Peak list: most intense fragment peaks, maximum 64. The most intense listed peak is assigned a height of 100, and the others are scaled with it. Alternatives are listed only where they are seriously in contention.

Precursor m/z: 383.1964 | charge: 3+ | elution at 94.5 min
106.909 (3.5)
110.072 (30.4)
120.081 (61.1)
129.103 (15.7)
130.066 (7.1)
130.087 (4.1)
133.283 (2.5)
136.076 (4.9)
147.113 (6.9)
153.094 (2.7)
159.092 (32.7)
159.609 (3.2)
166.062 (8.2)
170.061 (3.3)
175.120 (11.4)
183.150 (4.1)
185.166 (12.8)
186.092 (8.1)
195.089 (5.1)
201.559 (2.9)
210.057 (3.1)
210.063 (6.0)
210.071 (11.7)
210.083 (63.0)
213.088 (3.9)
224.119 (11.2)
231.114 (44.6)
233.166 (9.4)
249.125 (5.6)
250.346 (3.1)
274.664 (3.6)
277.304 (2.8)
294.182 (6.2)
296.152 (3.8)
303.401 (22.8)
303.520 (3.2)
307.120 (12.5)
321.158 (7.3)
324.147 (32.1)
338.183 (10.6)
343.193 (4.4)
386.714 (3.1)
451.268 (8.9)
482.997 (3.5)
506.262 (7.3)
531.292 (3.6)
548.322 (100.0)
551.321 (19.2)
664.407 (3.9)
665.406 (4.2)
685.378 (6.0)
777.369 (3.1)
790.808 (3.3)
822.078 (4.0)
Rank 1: EFWHPIYR, probability 99%
Modified residues: none | Formula: C57H74N14O12 | Precursor mass error: +5.5 ppm | Cleavages seen: 5 of 7 | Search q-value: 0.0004 | From protein: Carboxylic ester hydrolase (alpha-Est10, A0A0B4K6L1) | Protein positions: 438-445 | Order taken from the database: E1-W3
Identified fragments:
y1 175.120
y2 338.183
y3 451.268
y4 548.322
y4 2+ 274.664
y5 685.378
y5 2+ 343.193
y2-NH3 321.158
y4-NH3 531.292
a2 249.125
int WH-CO 296.152
int WH 324.147
H immonium 110.072
F immonium 120.081
Y immonium 136.076
W immonium 159.092

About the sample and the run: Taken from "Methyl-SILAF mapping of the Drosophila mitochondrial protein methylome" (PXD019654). Material from Drosophila melanogaster was analysed. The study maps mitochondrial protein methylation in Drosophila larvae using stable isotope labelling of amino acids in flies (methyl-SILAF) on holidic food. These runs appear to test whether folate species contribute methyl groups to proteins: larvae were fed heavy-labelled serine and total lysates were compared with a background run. Digestion protease: trypsin. Ions fragmented via HCD.